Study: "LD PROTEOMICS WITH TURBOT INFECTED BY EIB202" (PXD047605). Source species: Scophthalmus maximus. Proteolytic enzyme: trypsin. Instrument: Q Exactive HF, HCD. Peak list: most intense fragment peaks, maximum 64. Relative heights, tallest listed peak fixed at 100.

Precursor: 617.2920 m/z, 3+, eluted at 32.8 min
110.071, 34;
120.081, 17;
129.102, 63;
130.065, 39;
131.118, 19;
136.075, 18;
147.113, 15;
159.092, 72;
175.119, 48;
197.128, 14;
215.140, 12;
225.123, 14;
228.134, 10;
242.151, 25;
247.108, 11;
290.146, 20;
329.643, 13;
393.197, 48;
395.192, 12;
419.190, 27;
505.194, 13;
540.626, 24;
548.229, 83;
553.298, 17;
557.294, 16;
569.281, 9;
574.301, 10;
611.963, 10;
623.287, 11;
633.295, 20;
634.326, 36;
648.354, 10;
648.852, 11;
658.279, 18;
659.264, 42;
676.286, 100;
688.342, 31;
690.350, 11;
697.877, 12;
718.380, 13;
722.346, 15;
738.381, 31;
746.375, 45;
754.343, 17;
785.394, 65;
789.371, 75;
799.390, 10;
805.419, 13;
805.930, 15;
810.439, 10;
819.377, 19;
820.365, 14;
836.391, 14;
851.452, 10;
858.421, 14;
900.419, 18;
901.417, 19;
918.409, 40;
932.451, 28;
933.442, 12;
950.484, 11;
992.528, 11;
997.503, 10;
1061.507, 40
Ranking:
#1 IKDM(+15.99)ELWELQEEDR: 0.99
Calculated mass: 1848.8564 Da; Precursor mass error: -1.2 ppm; Intensity explained: 49%; Bond coverage: 9 of 13; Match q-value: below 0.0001; Neutral mass: 1848.854 Da
Peak assignments: 175.119: y1 | 290.146: y2 | 419.190: y3 | 548.229: y4 | 676.286: y5 | 789.371: y6 | 395.192: y6++ | 918.409: y7 | 633.295: b5 | 746.375: b6 | 932.451: b7 | 1061.507: b8 | 658.279: y5-H2O | 659.264: y5-NH3 | 329.643: y5-H2O++ | 900.419: y7-H2O | 997.503: b8-CH4SO | 718.380: a6 | 242.151: int(LQ) | 505.194: int(DM(+15.99)EL) | 159.092: W immonium | 901.417: y7-H2O isotope